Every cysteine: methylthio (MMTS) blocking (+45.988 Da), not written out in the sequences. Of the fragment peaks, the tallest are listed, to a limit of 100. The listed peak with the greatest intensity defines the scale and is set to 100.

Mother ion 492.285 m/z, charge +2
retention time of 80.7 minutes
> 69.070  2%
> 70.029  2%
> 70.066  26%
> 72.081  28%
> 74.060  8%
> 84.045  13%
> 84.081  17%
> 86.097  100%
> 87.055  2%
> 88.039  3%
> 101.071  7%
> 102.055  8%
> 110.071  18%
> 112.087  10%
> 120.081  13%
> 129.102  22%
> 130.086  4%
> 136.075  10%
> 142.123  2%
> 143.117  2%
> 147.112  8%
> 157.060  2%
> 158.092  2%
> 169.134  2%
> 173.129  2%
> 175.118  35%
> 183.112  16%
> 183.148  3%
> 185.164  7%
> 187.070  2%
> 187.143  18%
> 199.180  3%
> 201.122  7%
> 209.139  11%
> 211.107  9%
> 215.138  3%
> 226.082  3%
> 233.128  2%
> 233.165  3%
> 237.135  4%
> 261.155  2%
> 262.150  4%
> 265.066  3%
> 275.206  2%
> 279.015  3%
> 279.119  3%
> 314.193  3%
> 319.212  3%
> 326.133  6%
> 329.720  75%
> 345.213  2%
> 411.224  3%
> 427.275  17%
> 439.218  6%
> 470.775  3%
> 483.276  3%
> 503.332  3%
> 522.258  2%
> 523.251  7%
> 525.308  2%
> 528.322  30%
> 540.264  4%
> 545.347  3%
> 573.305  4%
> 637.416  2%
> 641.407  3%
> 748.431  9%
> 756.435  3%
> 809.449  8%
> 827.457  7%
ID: [-17.0265]-QVDLTLRR, very strong
Elemental formula: C42H74N14O13
Calculated monoisotopic mass: 982.5560 Da
Share of listed intensity explained: 63%
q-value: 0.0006
From protein: Histidine permease (HIP1, P06775)
Organism: Saccharomyces cerevisiae
Assigned peaks: 86.097 is immonium L/I, 329.720 is y_5 2+, 175.118 is y_1, 528.322 is y_4-NH3, 72.081 is immonium V, 187.143 is internal LT-CO, 427.275 is y_3-NH3, 183.112 is a_2, 84.045 is a_1, 112.087 is immonium R-NH3, 211.107 is b_2, 809.449 is b_7, 74.060 is immonium T, 101.071 is immonium Q, 326.133 is b_3, 439.218 is b_4, 540.264 is b_5, 545.347 is y_4, 641.407 is y_5-NH3, 756.435 is y_6-NH3, 88.039 is immonium D, 215.138 is internal LT, 411.224 is a_4, 314.193 is y_2-NH3, 483.276 is prec-H2O 2+, 522.258 is b_5-H2O, 158.092 is y_1-NH3

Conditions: The sample is from Saccharomyces cerevisiae. The sample: material: whole cell lysate, affinity pulldown eluate; medium: YPD; time: mid-exponential phase. The digesting enzyme was trypsin. The mass spectrometer was Q Exactive.